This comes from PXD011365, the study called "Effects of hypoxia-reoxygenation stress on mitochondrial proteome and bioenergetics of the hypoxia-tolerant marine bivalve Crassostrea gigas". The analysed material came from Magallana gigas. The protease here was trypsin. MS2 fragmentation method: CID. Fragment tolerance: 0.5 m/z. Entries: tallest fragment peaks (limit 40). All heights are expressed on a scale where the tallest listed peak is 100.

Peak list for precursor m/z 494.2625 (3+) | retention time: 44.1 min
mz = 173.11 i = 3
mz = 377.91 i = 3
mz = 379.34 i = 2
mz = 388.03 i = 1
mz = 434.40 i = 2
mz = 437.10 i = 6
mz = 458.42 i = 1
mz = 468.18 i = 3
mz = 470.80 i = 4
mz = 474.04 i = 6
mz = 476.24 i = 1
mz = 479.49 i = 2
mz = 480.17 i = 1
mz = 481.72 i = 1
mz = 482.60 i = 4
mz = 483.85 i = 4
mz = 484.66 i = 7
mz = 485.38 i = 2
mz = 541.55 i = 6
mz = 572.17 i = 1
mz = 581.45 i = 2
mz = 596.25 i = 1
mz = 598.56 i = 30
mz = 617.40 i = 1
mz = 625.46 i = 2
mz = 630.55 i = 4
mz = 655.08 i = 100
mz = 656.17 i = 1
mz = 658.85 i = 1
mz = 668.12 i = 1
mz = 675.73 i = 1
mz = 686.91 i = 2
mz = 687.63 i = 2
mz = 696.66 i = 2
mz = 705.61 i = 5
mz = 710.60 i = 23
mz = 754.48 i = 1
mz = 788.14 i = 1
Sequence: ATLNDVLHEQNVK (99%)
Modifications: none
Theoretical neutral mass: 1479.7682 Da
Mass error: -1.7 ppm
Matched intensity: 67%
Neutral mass: 1479.766 Da
Residues whose order the peaks leave open: H8-K13
Annotated peaks: [(173.11, "b2"), (377.91, "y6^2"), (434.40, "y7^2"), (437.10, "y11^3"), (470.80, "y12^3"), (483.85, "y8^2"), (541.55, "y9^2"), (598.56, "y10^2"), (655.08, "y11^2"), (705.61, "y12^2")]